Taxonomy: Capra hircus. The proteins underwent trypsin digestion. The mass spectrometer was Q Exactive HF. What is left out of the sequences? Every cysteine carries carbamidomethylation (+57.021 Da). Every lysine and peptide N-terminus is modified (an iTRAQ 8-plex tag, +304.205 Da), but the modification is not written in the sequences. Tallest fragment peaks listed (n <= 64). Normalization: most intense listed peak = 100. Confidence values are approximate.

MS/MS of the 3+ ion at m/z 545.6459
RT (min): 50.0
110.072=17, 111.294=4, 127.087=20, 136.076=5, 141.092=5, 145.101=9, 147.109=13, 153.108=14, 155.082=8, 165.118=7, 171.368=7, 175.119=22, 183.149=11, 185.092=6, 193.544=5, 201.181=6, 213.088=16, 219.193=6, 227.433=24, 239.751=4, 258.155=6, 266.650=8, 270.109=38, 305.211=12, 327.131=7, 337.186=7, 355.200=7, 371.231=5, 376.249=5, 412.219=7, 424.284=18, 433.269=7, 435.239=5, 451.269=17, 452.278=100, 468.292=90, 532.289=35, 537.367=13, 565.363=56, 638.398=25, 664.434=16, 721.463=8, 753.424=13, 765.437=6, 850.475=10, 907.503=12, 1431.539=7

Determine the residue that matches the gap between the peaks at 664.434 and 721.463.
The gap amounts to 57.029; the matching residue is glycine (G) at residue mass 57.021.

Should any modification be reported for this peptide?
Yes - oxidation on M11.

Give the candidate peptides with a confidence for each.
FLVGPDGIPIM(+15.99)R
Certainty: 99%

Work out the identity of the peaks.
y_1 = 175.119, y_2-64 = 258.155, y_4(2+) = 266.650, int(GPD) = 270.109, whole tag = 305.211, int(GPDG) = 327.131, a_1 = 424.284, y_3 = 435.239, b_1 = 452.278, y_4-64 = 468.292, y_4 = 532.289, a_2 = 537.367, b_2 = 565.363, y_6-64 = 638.398, b_3 = 664.434, b_4 = 721.463, y_7-64 = 753.424, y_8-64 = 850.475, y_9-64 = 907.503

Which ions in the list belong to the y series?
y1, y3 and y4.